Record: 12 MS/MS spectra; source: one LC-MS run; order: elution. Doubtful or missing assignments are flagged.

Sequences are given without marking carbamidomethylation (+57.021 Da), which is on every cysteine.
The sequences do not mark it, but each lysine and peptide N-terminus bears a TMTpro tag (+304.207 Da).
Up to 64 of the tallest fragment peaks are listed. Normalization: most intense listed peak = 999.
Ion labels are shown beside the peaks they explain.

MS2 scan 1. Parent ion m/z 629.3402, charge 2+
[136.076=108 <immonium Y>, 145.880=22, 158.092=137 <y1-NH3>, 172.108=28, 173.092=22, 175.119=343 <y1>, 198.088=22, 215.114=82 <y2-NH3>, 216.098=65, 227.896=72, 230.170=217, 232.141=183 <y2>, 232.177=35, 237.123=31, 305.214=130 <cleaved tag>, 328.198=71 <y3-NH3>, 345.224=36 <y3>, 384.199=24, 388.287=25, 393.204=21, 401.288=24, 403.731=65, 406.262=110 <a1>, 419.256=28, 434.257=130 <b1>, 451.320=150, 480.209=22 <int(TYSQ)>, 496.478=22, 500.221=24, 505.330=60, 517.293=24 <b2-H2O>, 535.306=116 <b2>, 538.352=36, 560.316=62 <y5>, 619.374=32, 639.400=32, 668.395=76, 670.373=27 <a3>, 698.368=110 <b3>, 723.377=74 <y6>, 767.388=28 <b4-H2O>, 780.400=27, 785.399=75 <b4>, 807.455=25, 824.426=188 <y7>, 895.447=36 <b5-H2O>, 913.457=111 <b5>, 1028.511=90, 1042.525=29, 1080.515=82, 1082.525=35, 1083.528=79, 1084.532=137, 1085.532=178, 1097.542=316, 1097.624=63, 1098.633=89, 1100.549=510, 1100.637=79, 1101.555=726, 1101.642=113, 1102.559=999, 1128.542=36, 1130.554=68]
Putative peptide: ETYSQLGR (99%)
Elemental formula: C48[13C]7H89N13[15N]2O18; Share of listed intensity explained: 31%

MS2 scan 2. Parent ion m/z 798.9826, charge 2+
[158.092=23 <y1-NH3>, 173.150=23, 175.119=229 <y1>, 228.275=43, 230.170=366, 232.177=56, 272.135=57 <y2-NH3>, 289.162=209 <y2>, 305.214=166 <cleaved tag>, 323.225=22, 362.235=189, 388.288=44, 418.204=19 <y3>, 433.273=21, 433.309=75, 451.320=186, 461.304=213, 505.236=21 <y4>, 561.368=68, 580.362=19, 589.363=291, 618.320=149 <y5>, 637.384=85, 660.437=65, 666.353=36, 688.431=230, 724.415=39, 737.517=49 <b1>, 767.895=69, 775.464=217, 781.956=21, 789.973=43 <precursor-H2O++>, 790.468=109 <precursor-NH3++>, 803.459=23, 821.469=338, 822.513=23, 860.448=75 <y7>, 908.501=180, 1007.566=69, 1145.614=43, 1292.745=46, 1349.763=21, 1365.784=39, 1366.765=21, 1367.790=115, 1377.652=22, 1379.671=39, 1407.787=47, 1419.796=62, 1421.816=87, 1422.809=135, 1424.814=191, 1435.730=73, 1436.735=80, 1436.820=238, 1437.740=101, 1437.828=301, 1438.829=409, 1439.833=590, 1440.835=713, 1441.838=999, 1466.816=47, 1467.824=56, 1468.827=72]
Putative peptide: KLELSENR (90%)
Elemental formula: C57[13C]14H123N15[15N]4O21; Share of listed intensity explained: 13%

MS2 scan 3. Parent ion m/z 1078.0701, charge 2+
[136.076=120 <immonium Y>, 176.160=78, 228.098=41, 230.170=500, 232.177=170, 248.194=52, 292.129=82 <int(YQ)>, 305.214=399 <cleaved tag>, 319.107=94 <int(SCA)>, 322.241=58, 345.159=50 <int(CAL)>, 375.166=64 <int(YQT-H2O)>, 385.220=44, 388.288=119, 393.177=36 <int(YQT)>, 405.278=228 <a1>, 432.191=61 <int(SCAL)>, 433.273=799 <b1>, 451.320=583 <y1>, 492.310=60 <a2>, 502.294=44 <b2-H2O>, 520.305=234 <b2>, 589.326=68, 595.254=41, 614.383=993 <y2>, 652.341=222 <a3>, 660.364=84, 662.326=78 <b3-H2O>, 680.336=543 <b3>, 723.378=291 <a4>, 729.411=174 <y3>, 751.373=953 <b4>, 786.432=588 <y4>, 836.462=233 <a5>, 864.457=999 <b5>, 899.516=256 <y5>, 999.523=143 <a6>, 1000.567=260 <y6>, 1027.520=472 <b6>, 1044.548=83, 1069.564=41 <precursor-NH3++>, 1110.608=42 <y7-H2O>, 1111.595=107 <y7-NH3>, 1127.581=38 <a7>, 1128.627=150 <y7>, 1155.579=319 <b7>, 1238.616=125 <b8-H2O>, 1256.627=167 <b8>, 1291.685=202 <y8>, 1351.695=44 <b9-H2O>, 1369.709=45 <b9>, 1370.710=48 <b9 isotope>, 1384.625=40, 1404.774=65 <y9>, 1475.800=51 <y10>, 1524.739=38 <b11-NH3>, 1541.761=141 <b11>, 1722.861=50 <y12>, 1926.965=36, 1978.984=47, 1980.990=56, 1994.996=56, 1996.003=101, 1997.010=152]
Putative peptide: QSCALYQTLGDYK (99%)
Elemental formula: C83[13C]14H153N19[15N]4O29S; Share of listed intensity explained: 85%

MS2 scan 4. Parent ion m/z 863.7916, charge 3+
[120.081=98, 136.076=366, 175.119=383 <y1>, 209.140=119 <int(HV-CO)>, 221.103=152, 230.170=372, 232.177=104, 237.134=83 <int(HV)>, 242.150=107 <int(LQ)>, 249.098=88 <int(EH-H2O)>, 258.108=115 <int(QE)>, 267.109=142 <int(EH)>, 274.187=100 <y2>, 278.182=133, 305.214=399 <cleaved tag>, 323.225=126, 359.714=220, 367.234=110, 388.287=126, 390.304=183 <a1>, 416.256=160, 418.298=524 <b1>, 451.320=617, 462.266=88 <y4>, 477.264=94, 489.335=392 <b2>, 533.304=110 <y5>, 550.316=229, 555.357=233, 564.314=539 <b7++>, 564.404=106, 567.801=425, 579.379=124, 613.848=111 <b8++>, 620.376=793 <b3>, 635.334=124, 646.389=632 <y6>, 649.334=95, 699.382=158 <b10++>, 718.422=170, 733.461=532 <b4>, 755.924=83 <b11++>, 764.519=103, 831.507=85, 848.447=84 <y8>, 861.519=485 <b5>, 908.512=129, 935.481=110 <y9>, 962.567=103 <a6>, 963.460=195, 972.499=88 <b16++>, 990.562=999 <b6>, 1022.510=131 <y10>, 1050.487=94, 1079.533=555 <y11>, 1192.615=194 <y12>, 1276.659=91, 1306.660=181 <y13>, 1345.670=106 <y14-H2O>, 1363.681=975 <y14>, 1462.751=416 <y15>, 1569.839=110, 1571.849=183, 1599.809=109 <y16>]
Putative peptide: LAMLQEHVGNLGSSSDLASTVR (99%)
Elemental formula: C103[13C]7H186N30[15N]2O37S; Share of listed intensity explained: 66%

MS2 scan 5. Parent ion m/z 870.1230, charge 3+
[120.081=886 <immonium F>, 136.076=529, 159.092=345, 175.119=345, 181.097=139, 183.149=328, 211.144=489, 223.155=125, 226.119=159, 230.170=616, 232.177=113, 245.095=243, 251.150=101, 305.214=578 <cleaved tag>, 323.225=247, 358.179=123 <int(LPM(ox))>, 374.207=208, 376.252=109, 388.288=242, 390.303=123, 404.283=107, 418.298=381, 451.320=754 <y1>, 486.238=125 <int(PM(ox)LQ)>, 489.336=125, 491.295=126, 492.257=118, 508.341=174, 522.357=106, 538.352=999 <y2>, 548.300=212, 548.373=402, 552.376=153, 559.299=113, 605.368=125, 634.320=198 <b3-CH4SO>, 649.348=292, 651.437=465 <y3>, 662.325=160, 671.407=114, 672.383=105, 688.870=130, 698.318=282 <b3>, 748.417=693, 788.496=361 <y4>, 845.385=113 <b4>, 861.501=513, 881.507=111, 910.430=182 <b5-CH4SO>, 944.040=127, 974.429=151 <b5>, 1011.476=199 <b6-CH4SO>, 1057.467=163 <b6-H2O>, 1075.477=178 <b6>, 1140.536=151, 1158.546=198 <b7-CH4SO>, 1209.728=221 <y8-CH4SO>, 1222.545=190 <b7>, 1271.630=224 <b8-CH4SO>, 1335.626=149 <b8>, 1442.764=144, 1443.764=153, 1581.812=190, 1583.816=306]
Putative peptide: MM(ox)DFETFLPM(ox)LQHISK (50%) / M(ox)MDFETFLPM(ox)LQHISK (50%)
Too few site-determining ions to place the modification firmly.

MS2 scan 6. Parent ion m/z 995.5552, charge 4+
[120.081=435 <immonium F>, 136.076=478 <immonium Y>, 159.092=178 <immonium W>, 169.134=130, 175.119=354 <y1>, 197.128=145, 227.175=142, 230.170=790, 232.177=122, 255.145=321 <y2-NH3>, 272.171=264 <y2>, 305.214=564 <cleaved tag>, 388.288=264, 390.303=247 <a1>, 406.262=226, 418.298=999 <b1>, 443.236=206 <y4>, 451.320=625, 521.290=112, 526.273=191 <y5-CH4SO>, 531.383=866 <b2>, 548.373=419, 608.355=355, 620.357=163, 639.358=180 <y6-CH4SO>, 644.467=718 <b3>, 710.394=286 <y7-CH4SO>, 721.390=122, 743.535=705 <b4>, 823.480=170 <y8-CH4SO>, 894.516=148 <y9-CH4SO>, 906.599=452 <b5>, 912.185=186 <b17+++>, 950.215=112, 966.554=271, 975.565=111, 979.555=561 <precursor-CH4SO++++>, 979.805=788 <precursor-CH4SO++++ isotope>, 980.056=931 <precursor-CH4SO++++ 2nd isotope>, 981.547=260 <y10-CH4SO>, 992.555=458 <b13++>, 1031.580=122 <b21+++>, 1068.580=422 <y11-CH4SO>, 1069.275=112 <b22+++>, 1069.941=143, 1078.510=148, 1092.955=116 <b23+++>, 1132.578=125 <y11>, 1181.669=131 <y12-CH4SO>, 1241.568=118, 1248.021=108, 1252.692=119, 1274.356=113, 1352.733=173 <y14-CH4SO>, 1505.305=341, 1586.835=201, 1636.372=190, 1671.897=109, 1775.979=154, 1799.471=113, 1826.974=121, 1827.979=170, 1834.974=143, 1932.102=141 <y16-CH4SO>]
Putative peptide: LLIVYPWTQRFFDKFGNLSSALAIM(ox)GNPR (99%)
Elemental formula: C174[13C]14H290N42[15N]4O46S; Share of listed intensity explained: 66%

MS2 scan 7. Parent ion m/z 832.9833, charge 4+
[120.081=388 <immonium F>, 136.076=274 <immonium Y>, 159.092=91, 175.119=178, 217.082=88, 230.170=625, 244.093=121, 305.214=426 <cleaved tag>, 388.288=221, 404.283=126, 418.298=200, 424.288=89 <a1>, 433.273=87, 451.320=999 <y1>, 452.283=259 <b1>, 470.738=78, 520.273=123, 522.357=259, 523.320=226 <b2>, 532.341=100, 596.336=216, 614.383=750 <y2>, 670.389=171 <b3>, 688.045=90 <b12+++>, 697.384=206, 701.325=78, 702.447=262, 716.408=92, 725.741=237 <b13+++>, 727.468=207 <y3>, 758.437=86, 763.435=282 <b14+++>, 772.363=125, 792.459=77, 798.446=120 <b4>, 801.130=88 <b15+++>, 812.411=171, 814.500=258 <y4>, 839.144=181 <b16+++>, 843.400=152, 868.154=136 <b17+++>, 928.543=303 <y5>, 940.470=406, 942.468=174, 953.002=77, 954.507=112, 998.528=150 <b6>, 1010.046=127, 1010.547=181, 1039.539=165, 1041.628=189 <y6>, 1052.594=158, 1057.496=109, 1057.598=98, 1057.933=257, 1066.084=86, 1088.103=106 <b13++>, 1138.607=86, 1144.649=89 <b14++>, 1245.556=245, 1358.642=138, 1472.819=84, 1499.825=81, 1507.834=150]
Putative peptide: FAFQAEVNRMMKLIINSLYK (99%)
Elemental formula: C135[13C]21H253N31[15N]6O37S2; Share of listed intensity explained: 48%

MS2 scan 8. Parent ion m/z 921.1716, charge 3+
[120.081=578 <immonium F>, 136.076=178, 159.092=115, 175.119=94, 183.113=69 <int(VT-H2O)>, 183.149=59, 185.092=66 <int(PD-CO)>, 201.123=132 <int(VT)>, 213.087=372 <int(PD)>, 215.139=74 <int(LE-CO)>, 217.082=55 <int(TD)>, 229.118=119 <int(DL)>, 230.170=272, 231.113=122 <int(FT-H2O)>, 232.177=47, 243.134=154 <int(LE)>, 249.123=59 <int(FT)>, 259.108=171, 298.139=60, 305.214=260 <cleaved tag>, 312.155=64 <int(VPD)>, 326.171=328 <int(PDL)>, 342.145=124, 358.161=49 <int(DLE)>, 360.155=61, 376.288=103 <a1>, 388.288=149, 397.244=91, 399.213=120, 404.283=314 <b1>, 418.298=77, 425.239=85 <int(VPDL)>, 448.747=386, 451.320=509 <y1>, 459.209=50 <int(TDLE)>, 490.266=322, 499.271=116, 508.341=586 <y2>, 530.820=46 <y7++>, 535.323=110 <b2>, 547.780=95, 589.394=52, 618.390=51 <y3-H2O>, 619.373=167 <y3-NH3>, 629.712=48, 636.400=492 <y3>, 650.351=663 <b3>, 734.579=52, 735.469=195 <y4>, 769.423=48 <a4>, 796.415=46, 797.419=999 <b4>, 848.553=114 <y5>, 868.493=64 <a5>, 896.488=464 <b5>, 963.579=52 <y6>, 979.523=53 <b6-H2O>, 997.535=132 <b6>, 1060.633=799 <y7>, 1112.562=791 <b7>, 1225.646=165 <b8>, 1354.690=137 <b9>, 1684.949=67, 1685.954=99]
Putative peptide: VMDFVTDLEFTVPDLVQGK (99%)
Elemental formula: C114[13C]14H203N23[15N]4O37S; Share of listed intensity explained: 77%

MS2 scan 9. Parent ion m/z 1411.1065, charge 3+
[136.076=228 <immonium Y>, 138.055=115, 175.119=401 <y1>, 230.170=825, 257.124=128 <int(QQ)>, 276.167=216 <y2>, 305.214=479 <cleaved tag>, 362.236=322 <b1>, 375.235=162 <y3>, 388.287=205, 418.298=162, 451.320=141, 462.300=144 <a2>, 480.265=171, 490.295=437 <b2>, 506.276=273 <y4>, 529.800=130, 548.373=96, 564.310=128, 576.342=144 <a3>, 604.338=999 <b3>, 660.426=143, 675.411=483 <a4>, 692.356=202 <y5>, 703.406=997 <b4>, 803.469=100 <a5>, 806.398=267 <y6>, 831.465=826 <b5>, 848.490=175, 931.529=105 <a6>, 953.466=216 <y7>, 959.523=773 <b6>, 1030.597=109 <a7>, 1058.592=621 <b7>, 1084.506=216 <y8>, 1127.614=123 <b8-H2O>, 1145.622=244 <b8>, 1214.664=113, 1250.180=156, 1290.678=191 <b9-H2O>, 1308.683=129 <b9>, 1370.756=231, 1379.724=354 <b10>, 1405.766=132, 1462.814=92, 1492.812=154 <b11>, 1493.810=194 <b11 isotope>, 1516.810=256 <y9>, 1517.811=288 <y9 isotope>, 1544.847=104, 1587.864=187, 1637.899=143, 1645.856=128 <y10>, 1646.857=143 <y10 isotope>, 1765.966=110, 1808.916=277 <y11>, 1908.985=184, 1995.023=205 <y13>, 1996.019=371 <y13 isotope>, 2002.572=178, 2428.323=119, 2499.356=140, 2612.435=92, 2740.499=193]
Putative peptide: GQNVQQVSYAIGALAKSVYEKMFNWMVTR (99%)
Elemental formula: C173[13C]21H307N43[15N]6O51S2; Share of listed intensity explained: 73%

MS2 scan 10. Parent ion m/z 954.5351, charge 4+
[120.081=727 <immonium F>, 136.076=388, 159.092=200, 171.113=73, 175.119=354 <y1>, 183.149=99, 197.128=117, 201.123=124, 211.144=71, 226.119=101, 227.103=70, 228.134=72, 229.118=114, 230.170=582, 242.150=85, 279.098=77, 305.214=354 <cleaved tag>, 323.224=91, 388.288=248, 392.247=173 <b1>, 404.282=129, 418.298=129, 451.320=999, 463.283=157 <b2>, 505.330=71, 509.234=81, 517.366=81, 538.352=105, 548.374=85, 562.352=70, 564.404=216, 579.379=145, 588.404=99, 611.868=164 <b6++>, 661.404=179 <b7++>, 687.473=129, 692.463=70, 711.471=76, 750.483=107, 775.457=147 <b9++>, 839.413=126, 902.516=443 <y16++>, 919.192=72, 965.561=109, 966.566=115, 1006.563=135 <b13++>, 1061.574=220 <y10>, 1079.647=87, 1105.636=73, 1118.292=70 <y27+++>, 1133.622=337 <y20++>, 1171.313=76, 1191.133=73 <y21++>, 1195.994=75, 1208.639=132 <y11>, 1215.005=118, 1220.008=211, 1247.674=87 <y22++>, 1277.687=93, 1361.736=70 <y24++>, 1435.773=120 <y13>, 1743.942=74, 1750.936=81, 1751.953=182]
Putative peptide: SAPTKEVLDSFLDLVRNIFPSNLVSAAFR (90%)
Elemental formula: C162[13C]14H282N40[15N]4O49; Share of listed intensity explained: 37%

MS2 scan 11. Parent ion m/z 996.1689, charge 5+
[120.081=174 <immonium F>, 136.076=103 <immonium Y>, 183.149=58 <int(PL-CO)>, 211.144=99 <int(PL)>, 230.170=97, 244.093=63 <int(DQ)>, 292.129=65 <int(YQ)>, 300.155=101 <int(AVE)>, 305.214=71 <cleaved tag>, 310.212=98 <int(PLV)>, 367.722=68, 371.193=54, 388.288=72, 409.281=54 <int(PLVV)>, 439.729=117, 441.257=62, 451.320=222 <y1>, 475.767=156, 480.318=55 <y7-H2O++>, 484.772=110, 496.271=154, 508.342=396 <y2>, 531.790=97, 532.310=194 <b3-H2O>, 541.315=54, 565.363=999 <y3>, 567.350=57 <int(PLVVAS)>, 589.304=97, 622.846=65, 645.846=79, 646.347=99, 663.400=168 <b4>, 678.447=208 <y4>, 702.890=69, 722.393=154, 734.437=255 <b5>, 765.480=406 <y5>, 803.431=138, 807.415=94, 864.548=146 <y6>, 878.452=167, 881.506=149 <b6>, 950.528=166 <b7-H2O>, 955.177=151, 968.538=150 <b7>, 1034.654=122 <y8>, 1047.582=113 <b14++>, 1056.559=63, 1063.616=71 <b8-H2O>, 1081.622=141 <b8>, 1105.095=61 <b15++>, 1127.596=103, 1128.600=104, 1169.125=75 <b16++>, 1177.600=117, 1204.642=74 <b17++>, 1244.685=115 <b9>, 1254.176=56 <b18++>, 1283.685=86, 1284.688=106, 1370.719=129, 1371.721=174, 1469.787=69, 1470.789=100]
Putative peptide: STGLAFSLYQAM(ox)AKDQAVENILLSPLVVASSLGLVSLGGK (90%)
Elemental formula: C206[13C]21H378N48[15N]6O66S; Share of listed intensity explained: 62%
Apparently also in the isolation window: QMGWALADLLLVSGVATATTLAWHR (3+), giving b4 807.415, b5 878.452, y9 1056.559, y10 1127.596, b8 1177.600, y12 1283.685, y13 1370.719, y14 1469.787

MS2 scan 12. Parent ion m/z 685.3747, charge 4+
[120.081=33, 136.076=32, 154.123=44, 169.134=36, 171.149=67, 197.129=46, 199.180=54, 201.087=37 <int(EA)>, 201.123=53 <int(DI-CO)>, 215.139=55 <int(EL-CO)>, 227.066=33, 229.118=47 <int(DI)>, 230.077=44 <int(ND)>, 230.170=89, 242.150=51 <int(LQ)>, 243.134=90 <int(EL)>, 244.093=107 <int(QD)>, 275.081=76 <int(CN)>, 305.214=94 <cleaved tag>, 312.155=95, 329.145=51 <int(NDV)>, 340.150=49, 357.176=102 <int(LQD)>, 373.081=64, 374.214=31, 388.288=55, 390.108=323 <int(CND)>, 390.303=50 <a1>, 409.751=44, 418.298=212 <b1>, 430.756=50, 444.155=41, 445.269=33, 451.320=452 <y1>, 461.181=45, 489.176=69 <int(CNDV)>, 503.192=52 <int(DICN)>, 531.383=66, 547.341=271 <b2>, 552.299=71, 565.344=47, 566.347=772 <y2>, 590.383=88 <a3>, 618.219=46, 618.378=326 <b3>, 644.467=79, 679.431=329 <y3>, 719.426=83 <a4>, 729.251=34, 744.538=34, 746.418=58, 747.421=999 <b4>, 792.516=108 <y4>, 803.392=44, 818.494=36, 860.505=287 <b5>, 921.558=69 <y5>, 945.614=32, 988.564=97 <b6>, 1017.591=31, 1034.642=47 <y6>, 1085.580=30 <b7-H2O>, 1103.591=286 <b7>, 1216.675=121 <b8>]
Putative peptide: IEAELQDICNDVLELLDK (99%)
Elemental formula: C107[13C]14H202N24[15N]4O40S; Share of listed intensity explained: 79%

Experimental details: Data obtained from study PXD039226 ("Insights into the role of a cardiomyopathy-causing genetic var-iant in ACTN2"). The sample under study is from Mus musculus. The study asks how the cardiomyopathy-causing Actn2 p.Met228Thr missense variant affects the developing heart, using homozygous mouse embryos, which die before birth. Ventricles from wild-type and homozygous E15.5 embryos (6 per group) were compared by TMT-labelled quantitative proteomics, multiplexed in a single run. E15.5 ventricular samples prepared and TMTpro 16-plex labelled with the EasyPep mini MS sample prep kit; LC-MS/MS on a Q Exactive HF; Proteome Discoverer 2.2 search against UniProt at 5% FDR. Sample details: strain: C57BL/6J; material: embryonic heart ventricle; time: embryonic day 15.5; multiplexed genotypes: wild type and homozygous Actn2 p.Met228Thr (6 each). Peptides were produced with trypsin as the protease. The instrument was Q Exactive HF.